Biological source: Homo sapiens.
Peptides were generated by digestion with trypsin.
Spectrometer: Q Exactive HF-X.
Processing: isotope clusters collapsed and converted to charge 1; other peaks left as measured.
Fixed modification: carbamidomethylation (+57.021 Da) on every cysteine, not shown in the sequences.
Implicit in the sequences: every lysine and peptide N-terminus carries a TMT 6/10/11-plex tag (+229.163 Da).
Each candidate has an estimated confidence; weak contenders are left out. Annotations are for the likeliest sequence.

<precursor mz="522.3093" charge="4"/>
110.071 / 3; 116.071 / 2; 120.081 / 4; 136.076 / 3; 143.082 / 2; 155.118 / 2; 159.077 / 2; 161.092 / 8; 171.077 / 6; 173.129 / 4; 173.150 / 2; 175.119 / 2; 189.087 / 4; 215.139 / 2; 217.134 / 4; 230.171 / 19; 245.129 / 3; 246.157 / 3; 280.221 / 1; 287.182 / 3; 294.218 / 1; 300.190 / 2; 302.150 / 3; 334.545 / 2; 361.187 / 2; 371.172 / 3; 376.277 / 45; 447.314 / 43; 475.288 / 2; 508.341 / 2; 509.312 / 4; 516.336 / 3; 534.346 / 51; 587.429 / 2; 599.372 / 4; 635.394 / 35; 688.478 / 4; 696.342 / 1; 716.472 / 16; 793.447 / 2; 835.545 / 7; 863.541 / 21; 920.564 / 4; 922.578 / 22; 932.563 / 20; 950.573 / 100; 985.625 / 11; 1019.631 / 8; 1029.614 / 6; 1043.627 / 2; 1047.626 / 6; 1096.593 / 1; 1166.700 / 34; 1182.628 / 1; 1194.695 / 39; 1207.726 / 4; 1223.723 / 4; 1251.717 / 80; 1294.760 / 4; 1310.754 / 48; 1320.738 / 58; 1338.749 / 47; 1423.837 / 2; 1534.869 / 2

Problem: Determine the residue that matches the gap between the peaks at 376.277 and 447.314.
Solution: A difference of 71.037 is observed; it matches alanine (A), residue mass 71.037.

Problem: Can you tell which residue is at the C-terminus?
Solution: Lysine (K)

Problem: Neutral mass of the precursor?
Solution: First m/z − 1.00728, then × 4: 2085.208 Da.

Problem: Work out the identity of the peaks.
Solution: [(376.277, "y1+ +K"), (447.314, "y2+ +A"), (534.346, "y3+ +S"), (635.394, "y4+ +T"), (587.429, "b1+ +K"), (294.218, "b1++"), (716.472, "b2+ +E"), (863.541, "b3+ +F"), (950.573, "b4+ +S"), (1047.626, "b5+ +P"), (1194.695, "b6+ +F"), (1251.717, "b7+ +G"), (1338.749, "b8+ +S"), (516.336, "y3-H2O+"), (932.563, "b4-H2O+"), (1029.614, "b5-H2O+"), (1320.738, "b8-H2O+"), (1534.869, "b10-H2O+"), (688.478, "a2+"), (835.545, "a3+"), (922.578, "a4+"), (1019.631, "a5+"), (1166.700, "a6+"), (1223.723, "a7+"), (1310.754, "a8+"), (159.077, "internal-SA"), (161.092, "internal-TS-CO"), (171.077, "internal-TS-H2O"), (189.087, "internal-TS"), (215.139, "internal-IT"), (217.134, "internal-PF-CO"), (245.129, "internal-PF"), (302.150, "internal-PFG"), (120.081, "immonium F"), (230.171, "cleaved tag")]

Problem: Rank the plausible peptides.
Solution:
#1 KEFSPFGSITSAK, 99%

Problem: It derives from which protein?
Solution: Polyadenylate-binding protein 4 (PABPC4, Q13310), residues 312 to 324.

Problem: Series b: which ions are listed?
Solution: b1, b2, b3, b4, b5, b6, b7 and b8.

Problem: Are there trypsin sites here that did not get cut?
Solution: The enzyme failed to cut after K1, giving a count of 1.

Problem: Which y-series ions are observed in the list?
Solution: y1, y2, y3 and y4.